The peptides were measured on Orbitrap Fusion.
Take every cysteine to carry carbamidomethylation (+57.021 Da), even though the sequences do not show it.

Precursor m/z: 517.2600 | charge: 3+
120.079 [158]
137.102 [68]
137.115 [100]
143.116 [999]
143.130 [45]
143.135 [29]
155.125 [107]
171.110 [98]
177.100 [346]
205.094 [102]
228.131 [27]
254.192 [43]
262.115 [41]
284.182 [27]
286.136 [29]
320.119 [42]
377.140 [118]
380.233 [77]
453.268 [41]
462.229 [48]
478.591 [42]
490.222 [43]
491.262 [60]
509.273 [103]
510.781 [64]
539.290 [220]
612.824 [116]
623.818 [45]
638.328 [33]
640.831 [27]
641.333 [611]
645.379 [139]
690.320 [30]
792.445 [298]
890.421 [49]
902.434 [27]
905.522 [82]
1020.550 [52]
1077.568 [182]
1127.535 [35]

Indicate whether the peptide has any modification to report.
Yes. Modification(s): a heavy SILAC label on K9, phosphorylation on S12 and a heavy SILAC label on K14.

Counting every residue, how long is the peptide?
It has 14 residues.

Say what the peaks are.
- 155.125: y1 +K(+8)
- 254.192: y2 +V
- 890.421: y7
- 690.320: y12^2
- 171.110: b2 +GI
- 228.131: b3 +G
- 137.115: y1-H2O
- 380.233: y4-H3PO4
- 509.273: y5-H3PO4
- 645.379: y6-H3PO4
- 792.445: y7-H3PO4
- 905.522: y8-H3PO4
- 453.268: y8-H3PO4^2
- 1020.550: y9-H3PO4
- 510.781: y9-H3PO4^2
- 1077.568: y10-H3PO4
- 539.290: y10-H3PO4^2
- 612.824: y11-H3PO4^2
- 641.333: y12-H3PO4^2
- 143.116: a2
- 177.100: internal GF-CO
- 205.094: internal GF
- 262.115: internal GFG
- 284.182: internal FK(+8)
- 286.136: internal GDI
- 320.119: internal FGD
- 377.140: internal GFGD
- 120.079: immonium F

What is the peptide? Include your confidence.
GIGFGDIFK(+8)EGS(ph)VK(+8)
Est. probability: 99%

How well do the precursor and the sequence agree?
The computed m/z is 517.2593; the error is therefore +1.4 ppm.

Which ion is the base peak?
m/z 143.116 is due to a2, that is, the first 2 residues (GI), charge 1+, minus CO.

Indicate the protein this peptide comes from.
CD2-associated protein (CD2AP, Q9Y5K6), residues 213 to 226.